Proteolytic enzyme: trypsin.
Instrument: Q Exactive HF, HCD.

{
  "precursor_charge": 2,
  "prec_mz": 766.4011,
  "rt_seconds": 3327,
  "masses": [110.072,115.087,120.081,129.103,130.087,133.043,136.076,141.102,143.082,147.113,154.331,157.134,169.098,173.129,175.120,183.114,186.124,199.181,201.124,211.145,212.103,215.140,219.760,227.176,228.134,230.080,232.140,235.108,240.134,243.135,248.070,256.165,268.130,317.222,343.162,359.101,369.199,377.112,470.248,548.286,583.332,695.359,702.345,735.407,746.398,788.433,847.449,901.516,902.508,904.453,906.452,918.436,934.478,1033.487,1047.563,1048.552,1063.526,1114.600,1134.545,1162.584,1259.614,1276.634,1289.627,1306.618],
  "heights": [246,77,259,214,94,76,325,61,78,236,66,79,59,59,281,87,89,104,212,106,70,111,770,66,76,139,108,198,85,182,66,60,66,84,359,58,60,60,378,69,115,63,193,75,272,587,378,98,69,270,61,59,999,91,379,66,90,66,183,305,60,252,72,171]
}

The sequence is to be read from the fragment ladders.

Precursor (2+) at m/z 766.4011: neutral mass 1530.788 Da.

y series (read from the C-terminus; start 19.018, water plus a proton):
y1 175.120: +156.102 = R
y2 232.140: +57.020 = G
y3 369.199: +137.059 = H
y4 470.248: +101.049 = T
y5 583.332: +113.084 = L/I
y6 746.398: +163.066 = Y
y7 847.449: +101.051 = T
y8 934.478: +87.029 = S
y9 1047.563: +113.085 = L/I
y10 1162.584: +115.021 = D
y11 1276.634: +114.050 = N
Last y ion to whole peptide (MH+): 255.16 = a mass that would fit R + V

With a proton (1.007) as the starting point, the b ladder from the N-terminus reads:
b2 143.082: +142.075 = perhaps A + A
b3 256.165: +113.083 = L/I

From these steps alone: {142.075}LNDLSTYLTHGR. Read L as L or I.

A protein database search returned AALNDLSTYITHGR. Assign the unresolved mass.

142.075 = AA (calculated 142.074)
The peptide's calculated mass is 1530.779 Da.

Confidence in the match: 0.99
Fragment assignments: 110.072 [H immonium], 115.087 [a2], 136.076 [Y immonium], 143.082 [b2], 173.129 [internal-LS-CO], 175.120 [y1], 183.114 [internal-LS-H2O], 201.124 [internal-LS], 215.140 [internal-IT], 228.134 [internal-LN], 230.080 [internal-ND], 232.140 [y2], 256.165 [b3], 343.162 [internal-LND], 369.199 [y3], 470.248 [y4], 583.332 [y5], 695.359 [y12 2+], 746.398 [y6], 847.449 [y7], 934.478 [y8], 1047.563 [y9], 1162.584 [y10], 1259.614 [y11-NH3], 1276.634 [y11]
Probably mixed in: LLTATESEVATQNR (2+), giving 227.176 [b2], 904.453 [y8], 1033.487 [y9], 1134.545 [y10], 1306.618 [y12]